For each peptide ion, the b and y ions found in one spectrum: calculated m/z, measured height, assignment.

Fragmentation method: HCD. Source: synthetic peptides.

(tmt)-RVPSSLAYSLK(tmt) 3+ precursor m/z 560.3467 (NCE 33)
193.6393	4	b1²⁺
243.1735	1	b2²⁺
245.1835	2	y2²⁺
288.6996	1	y3²⁺
335.2159	4	b4²⁺
370.2312	7	y4²⁺
376.2757	59	y1
378.7319	19	b5²⁺
386.2713	4	b1
405.7498	1	y5²⁺
435.2740	36	b6²⁺
470.7925	87	b7²⁺
485.3397	3	b2
489.3598	48	y2
552.3242	52	b8²⁺
576.3918	100	y3
595.8402	33	b9²⁺
597.8502	2	y9²⁺
652.3822	7	b10²⁺
739.4551	49	y4
756.4565	5	b5
810.4922	20	y5
869.5406	6	b6
940.5778	17	b7
1010.6083	2	y7
1103.6411	2	b8
1190.6731	1	b9
1194.6931	1	y9

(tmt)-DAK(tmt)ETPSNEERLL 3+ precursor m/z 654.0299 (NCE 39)
132.1019	11	y1
245.1860	15	y2
345.1971	93	b1
387.2497	30	b3²⁺
401.2871	52	y3
416.2343	22	b2
451.7710	100	b4²⁺
479.2536	7	y8²⁺
502.2949	96	b5²⁺
530.3297	81	y4
550.8212	4	b6²⁺
594.3373	41	b7²⁺
651.3587	74	b8²⁺
715.8800	63	b9²⁺
772.9277	7	y11²⁺
773.4152	22	y6
780.4013	37	b10²⁺
808.4463	44	y12²⁺
860.4472	19	y7
957.5000	67	y8
1003.5825	7	b5
1058.5476	26	y9
1187.5902	11	y10

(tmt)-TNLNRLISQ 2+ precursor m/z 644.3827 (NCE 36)
147.0764	53	y1
234.1084	49	y2
331.2179	25	b1
347.1925	3	y3
414.7481	73	b5²⁺
445.2608	61	b2
460.2766	7	y4
471.2901	30	b6²⁺
527.8322	38	b7²⁺
558.3448	100	b3
571.3481	48	b8²⁺
616.3777	18	y5
672.3878	27	b4
730.4206	15	y6
828.4889	8	b5
843.5047	18	y7
941.5730	8	b6
957.5476	38	y8
1054.6571	6	b7
1141.6891	7	b8

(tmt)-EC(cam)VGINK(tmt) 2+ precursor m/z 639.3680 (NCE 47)
359.2128	88	b1
376.2757	51	y1
490.3187	53	y2
519.2435	100	b2
603.4027	10	y3
618.3119	28	b3
660.4242	32	y4
675.3333	77	b4
759.4926	9	y5
788.4174	15	b5
902.4603	11	b6
919.5233	6	y6

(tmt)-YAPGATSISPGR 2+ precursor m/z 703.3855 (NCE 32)
175.1190	13	y1
329.1932	11	y3
393.2336	57	b1
416.2252	6	y4
464.2707	74	b2
471.7538	3	y10²⁺
507.2724	3	y11²⁺
529.3093	2	y5
561.3234	2	b3
616.3413	4	y6
618.3448	2	b4
689.3820	7	b5
717.3890	5	y7
788.4261	2	y8
790.4297	7	b6
845.4476	8	y9
877.4617	13	b7
942.5003	100	y10
990.5458	12	b8
1013.5374	44	y11
1077.5778	23	b9
1231.6520	6	b11

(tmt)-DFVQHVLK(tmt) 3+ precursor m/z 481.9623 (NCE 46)
345.1971	69	b1
376.2757	36	y1
489.3598	53	y2
492.2656	100	b2
588.4282	17	y3
591.3340	61	b3
719.3926	35	b4
725.4871	2	y4

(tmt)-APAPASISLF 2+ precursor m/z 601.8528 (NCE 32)
166.0863	37	y1
279.1703	11	y2
301.2073	9	b1
469.2972	82	b3
637.3871	99	b5
724.4191	100	b6
734.4083	7	y7
837.5032	25	b7
924.5352	38	b8

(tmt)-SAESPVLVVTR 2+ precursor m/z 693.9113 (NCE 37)
175.1190	77	y1
276.1666	13	y2
317.2022	33	b1
375.2350	12	y3
388.2393	21	b2
474.3035	8	y4
517.2819	47	b3
587.3875	7	y5
604.3140	58	b4
686.4559	3	y6
701.3668	5	b5
783.5087	27	y7
800.4351	100	b6
870.5407	41	y8
913.5192	63	b7
999.5833	14	y9
1012.5876	23	b8
1070.6205	21	y10
1111.6560	8	b9

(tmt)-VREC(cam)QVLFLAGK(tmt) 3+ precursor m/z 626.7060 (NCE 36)
307.6948	4	b3²⁺
376.2757	15	y1
387.7101	7	b4²⁺
433.2972	63	y2
451.7394	41	b5²⁺
501.2736	69	b6²⁺
504.3343	97	y3
557.8157	100	b7²⁺
614.3823	1	b3
631.3499	81	b8²⁺
687.8919	27	b9²⁺
723.4105	14	b10²⁺
751.9212	1	b11²⁺
764.4868	46	y5
877.5709	15	y6
902.4716	9	b5
1001.5400	14	b6
1114.6240	17	b7
1261.6925	11	b8
1374.7765	2	b9

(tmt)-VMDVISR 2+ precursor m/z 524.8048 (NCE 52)
175.1190	53	y1
262.1510	12	y2
329.2386	26	b1
375.2350	5	y3
460.2791	13	b2
474.3035	27	y4
575.3060	100	b3
589.3304	2	y5
674.3745	7	b4
720.3709	2	y6

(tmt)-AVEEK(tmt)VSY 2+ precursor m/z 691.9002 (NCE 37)
182.0812	3	y1
269.1132	4	y2
301.2073	91	b1
400.2757	57	b2
508.3130	100	b5²⁺
529.3184	63	b3
557.8472	67	b6²⁺
601.3633	47	b7²⁺
658.3609	76	b4
725.4395	47	y4
854.4821	48	y5
983.5247	56	y6
1015.6188	4	b5
1082.5931	58	y7

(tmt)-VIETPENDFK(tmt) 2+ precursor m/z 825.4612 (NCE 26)
329.2386	67	b1
376.2757	19	y1
442.3227	39	b2
489.7583	4	y6²⁺
523.3442	100	y2
540.2822	3	y7²⁺
571.3653	56	b3
638.3711	8	y3
661.3455	1	y9²⁺
672.4130	70	b4
752.4140	16	y4
881.4566	3	y5
898.5083	10	b6
978.5094	84	y6
1012.5513	6	b7
1079.5570	37	y7
1127.5781	59	b8
1208.5996	31	y8
1274.6466	6	b9
1321.6837	47	y9

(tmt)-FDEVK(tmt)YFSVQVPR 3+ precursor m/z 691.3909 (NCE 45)
175.1190	99	y1
272.1717	73	y2
371.2401	14	y3
377.2386	42	b1
492.2656	100	b2
499.2987	19	y4
539.3209	69	b5²⁺
598.3671	16	y5
620.8525	51	b6²⁺
621.3082	84	b3
694.3867	48	b7²⁺
720.3766	43	b4
737.9028	58	b8²⁺
790.9536	11	y11²⁺
832.4676	26	y7
848.4670	15	y12²⁺
995.5309	34	y8